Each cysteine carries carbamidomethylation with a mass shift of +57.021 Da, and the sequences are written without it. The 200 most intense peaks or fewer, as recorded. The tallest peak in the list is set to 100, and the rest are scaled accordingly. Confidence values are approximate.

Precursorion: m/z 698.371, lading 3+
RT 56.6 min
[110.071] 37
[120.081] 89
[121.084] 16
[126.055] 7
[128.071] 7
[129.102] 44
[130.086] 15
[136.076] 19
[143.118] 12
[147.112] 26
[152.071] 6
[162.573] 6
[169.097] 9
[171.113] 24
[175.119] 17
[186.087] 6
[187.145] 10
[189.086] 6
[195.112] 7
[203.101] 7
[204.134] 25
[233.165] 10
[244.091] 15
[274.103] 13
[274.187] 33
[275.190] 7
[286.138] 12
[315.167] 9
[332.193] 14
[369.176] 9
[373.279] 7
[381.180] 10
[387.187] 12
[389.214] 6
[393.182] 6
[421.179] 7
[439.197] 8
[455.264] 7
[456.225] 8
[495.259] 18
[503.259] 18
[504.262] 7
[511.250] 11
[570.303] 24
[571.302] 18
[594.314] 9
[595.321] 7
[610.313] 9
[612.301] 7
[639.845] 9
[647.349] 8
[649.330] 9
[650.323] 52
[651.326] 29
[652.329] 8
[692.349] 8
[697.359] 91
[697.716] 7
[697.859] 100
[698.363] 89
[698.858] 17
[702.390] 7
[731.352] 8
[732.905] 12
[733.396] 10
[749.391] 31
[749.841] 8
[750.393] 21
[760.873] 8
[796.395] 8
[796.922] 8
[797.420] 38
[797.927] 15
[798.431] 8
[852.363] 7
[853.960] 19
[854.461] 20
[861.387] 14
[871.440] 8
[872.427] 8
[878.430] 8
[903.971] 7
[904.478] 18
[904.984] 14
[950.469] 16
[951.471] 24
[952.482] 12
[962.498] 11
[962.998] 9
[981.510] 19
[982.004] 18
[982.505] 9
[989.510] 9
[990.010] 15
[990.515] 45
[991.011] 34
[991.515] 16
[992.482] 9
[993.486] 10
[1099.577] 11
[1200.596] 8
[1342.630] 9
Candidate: no reliable match
Measured neutral mass: 2092.091 Da

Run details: Organisms in this study: Homo sapiens and Mus musculus. Experimental condition: strain: C57BL/6; material: cerebellum; genotype: Sacs knockout; extract: whole tissue lysate (8 M urea); method: Orbitrap Exploris 480. The digestion used trypsin. Fragmentation was done with HCD.